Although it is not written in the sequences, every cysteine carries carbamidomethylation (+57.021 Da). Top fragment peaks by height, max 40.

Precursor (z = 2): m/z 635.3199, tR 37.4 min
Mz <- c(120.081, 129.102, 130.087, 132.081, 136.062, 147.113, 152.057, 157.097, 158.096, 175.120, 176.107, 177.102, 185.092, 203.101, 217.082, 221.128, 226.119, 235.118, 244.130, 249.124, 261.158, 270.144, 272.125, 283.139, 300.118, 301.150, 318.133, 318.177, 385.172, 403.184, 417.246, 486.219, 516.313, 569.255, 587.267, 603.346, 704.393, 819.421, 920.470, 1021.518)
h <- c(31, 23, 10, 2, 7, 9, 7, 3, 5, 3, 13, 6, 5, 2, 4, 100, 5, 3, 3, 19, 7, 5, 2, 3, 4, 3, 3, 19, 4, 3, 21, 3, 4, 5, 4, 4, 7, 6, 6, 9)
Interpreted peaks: imm. F (120.081) | y1-H2O (129.102) | y1-NH3 (130.087) | y1 (147.113) | int(VG) (157.097) | int(TT-H2O) (185.092) | int(TT) (203.101) | int(TD) (217.082) | a2 (221.128) | y2-NH3 (244.130) | b2 (249.124) | y2 (261.158) | y3-NH3 (301.150) | y3 (318.177) | int(DTSV) (403.184) | y4 (417.246) | y5 (516.313) | y6 (603.346) | y7 (704.393) | y8 (819.421) | y9 (920.470) | y10 (1021.518)
Best match: TFTTDTSVVGNK
ID confidence: secure, 99%
Runners-up: none in contention
Calculated mass: 1268.6248 Da
Error: +0.3 ppm
Intensity explained: 78%
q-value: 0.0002
Species: Proteus mirabilis
Cleavage: one end was not made by the enzyme
Stretches of unproven order: T1-F2

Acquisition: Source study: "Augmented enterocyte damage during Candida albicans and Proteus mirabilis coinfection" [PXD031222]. The study's record names Candida albicans and Proteus mirabilis HI4320. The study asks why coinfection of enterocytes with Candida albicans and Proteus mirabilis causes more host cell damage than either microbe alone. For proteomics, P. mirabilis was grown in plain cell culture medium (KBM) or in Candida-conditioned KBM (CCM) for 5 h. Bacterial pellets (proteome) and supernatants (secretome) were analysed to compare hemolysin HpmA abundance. The sample: strain: HI4320; medium: KBM cell culture medium; treatment: none (unconditioned medium); time: 5 h. Proteolytic enzyme: trypsin. The experiment used Q Exactive HF as its mass spectrometer.